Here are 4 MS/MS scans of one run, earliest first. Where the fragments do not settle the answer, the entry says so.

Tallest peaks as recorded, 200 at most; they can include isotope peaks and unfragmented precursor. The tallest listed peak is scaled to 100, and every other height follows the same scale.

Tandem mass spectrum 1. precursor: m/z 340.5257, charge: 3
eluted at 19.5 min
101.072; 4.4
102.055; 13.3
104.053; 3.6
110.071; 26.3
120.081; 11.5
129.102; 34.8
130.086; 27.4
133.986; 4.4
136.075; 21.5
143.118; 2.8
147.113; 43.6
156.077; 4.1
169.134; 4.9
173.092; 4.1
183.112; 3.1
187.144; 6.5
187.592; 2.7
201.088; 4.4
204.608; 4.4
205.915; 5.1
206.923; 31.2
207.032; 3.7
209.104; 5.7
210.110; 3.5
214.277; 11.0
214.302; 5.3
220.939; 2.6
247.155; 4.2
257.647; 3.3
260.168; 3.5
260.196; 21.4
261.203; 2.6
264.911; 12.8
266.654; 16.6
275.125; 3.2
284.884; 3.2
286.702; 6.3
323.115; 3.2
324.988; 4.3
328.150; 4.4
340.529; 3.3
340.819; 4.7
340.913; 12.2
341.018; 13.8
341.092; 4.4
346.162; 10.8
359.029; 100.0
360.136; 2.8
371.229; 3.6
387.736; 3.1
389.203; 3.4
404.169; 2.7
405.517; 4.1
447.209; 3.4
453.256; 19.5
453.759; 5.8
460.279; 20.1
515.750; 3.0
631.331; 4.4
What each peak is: imm. E (102.055), imm. H (110.071), y1-18 (129.102), y1-17 (130.086), y1 (147.113), b2 (209.104), y2 (260.196), b3-18 (328.150), p^3 (340.529), b3 (346.162), y3-18 (371.229), b4 (447.209), y4 (460.279), b6 (631.331)
Ranking:
1. AHHTLAELK [fairly confident]
PTMs: none | Precursor error: -0.7 ppm | Residues whose order the peaks leave open: A1-H2

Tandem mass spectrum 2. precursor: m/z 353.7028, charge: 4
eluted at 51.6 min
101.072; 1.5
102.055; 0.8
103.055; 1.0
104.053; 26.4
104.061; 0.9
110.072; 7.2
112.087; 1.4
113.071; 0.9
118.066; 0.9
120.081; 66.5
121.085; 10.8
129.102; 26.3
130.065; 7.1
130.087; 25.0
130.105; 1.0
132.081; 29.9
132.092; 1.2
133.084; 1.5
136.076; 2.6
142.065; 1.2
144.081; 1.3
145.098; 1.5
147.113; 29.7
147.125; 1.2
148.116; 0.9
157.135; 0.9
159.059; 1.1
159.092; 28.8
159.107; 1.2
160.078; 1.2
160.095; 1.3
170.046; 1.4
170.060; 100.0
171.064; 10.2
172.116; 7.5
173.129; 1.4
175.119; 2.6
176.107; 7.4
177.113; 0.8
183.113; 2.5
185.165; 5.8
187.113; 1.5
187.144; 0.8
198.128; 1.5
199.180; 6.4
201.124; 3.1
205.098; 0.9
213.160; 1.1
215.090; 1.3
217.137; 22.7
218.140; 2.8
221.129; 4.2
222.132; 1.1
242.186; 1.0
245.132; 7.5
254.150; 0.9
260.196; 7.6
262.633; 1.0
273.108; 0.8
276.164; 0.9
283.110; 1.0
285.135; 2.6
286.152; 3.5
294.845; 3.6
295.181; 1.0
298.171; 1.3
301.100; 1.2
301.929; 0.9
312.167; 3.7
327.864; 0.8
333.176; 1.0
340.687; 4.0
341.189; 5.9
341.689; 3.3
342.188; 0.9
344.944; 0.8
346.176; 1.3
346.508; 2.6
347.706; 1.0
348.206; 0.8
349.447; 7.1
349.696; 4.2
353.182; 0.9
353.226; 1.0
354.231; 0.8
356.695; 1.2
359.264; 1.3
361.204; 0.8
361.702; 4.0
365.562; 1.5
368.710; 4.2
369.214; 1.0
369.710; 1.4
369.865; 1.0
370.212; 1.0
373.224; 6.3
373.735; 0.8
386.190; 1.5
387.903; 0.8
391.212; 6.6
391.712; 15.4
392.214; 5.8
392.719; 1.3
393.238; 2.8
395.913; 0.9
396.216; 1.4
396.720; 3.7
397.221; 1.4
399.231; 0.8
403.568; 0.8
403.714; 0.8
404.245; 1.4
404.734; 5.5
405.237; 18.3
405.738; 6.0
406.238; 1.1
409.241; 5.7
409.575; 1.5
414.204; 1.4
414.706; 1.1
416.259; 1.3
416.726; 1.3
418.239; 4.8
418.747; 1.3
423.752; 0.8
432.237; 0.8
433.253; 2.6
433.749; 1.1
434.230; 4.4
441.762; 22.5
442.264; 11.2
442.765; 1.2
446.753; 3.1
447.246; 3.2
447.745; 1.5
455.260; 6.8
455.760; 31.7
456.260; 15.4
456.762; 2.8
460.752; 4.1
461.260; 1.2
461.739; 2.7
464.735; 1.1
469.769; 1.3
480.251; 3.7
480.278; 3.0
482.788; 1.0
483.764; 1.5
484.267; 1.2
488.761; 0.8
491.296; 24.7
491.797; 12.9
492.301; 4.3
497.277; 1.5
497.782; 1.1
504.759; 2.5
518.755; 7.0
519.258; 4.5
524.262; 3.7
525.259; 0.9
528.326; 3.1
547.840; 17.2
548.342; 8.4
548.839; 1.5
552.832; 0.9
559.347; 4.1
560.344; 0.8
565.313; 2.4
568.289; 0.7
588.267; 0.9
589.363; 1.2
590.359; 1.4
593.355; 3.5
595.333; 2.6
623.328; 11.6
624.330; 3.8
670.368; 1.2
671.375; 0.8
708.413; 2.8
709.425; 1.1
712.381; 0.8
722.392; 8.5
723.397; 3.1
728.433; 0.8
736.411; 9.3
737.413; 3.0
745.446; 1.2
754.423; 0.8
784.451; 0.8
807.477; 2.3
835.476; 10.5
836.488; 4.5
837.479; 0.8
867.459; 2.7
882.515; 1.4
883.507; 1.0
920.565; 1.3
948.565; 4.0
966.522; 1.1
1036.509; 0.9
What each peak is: imm. E (102.055), imm. M (104.053), imm. H (110.072), imm. R-17 (112.087), y1-18 (129.102), y1-17 (130.087), y1-18 isotope (130.105), y1 (147.113), y1 isotope (148.116), imm. W (159.092), imm. W isotope (160.095), y2-18 (242.186), y2 (260.196), y7^3 (294.845), y7^3 isotope (295.181), y8^3 (327.864), p-17^4 (349.447), p-17^4 isotope (349.696), y3 (359.264), y9^3 (365.562), internal-VHR (393.238), b6-17^2 (403.714), y10^3 (409.241), y10^3 isotope (409.575), y7-17^2 (433.253), y7^2 (441.762), y7^2 isotope (442.264), y7^2 2nd isotope (442.765), y8-17^2 (482.788), y8^2 (491.296), y8^2 isotope (491.797), y8^2 2nd isotope (492.301), b8-17^2 (518.755), b8-17^2 isotope (519.258), internal-HRTE (524.262), y9^2 (547.840), y9^2 isotope (548.342), y9^2 2nd isotope (548.839), b9-17^2 (568.289), y6-17 (728.433), y7 (882.515), b8-17 (1036.509)
Ranking:
1. WMLVHRTEVIK [fairly confident]
PTMs: none | Precursor error: +1.1 ppm | Residues whose order the peaks leave open: H5-E8

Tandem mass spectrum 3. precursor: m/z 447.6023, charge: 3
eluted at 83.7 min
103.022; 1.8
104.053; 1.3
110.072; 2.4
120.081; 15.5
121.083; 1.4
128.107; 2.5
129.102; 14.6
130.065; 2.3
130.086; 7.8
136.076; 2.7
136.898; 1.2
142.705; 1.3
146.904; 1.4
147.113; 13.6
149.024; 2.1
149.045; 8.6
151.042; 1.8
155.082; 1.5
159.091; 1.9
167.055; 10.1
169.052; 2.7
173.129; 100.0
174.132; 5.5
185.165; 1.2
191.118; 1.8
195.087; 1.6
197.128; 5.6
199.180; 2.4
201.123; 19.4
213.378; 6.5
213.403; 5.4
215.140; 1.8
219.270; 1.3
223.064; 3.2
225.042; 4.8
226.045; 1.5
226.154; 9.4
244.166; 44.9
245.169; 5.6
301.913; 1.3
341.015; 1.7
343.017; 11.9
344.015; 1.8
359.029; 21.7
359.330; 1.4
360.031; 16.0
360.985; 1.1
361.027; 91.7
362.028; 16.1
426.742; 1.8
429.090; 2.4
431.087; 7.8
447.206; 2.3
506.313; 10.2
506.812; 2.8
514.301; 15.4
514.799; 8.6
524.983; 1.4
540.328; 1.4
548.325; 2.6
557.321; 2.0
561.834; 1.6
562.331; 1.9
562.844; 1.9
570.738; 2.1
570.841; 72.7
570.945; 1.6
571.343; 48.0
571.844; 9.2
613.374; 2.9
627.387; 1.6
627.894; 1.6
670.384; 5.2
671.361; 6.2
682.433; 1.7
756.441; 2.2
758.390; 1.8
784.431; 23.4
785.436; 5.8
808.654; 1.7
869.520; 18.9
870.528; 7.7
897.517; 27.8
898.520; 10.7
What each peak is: y1-18 (129.102), y1-17 (130.086), y1 (147.113), a2 (173.129), a2 isotope (174.132), b2 (201.123), y2-18 (226.154), y2 (244.166), y2 isotope (245.169), y9^2 (514.301), y9^2 isotope (514.799), y10-18^2 (561.834), y10-17^2 (562.331), y10^2 (570.841), y10^2 isotope (571.343), y10^2 2nd isotope (571.844), y11^2 (627.387), y11^2 isotope (627.894)
Ranking:
1. SLLSRIAENLPK [fairly confident]
PTMs: none | Precursor error: +2.0 ppm | Residues whose order the peaks leave open: S4-L10

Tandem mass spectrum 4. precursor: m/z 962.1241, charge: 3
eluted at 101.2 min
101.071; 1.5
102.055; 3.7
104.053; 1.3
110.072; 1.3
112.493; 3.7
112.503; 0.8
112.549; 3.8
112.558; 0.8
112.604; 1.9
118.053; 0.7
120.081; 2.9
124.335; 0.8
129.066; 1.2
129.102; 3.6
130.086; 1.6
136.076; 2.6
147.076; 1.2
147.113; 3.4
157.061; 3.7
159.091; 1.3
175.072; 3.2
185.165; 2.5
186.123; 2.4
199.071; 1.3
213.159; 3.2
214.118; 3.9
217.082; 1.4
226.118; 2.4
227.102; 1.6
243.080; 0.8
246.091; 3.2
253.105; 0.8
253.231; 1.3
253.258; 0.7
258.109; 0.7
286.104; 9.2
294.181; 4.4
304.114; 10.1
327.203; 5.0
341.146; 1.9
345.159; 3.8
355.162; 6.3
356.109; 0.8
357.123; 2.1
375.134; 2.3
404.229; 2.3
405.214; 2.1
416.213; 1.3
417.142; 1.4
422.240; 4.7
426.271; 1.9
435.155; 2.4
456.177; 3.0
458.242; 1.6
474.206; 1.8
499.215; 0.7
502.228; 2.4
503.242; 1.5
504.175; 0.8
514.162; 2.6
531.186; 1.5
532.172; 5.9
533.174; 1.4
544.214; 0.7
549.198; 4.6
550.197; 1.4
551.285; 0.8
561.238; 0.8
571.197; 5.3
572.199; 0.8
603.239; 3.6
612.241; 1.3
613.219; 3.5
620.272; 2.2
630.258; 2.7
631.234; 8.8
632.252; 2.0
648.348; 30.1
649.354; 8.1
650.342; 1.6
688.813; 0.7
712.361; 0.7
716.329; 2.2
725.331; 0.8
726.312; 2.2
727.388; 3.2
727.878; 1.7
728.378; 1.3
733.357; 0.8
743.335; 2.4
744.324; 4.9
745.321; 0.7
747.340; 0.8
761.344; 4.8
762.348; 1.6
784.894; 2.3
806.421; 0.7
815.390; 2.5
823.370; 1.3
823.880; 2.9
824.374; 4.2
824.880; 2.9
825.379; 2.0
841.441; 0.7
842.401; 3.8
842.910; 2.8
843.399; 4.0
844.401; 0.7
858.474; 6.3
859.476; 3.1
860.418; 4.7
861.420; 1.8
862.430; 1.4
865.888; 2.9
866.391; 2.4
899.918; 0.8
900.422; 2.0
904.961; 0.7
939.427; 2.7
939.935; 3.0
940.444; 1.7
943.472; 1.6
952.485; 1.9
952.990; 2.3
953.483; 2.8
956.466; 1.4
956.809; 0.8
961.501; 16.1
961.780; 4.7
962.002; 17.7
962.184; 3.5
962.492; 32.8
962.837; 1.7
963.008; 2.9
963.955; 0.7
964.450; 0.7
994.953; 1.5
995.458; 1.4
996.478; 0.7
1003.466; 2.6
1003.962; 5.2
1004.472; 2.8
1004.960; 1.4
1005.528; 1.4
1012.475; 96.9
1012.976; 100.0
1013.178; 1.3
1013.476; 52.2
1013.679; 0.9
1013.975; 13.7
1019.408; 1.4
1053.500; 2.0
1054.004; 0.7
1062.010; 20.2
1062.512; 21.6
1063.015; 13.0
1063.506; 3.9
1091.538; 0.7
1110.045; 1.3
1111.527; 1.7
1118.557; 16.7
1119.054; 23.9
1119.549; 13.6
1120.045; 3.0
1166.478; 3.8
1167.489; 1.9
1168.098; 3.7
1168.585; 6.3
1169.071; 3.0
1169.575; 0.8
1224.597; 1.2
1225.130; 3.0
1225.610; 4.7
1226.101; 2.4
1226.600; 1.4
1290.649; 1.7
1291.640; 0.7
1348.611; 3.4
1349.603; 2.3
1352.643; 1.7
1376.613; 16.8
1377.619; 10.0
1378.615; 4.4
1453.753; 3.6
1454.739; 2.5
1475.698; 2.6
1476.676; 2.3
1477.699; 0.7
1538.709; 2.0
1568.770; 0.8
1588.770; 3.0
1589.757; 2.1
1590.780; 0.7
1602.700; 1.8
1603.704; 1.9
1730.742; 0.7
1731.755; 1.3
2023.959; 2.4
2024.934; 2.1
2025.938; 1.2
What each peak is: no assignments
Ranking: no confident match

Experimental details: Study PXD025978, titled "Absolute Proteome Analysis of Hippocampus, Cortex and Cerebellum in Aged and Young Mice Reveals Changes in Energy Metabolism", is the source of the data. The biological material was derived from Mus musculus. The sample: strain: C57BL/10J; extract: SDS lysate, MED FASP LysC and trypsin digest. The protease here was trypsin. The instrument in this experiment was Q Exactive HF; ions were fragmented by HCD.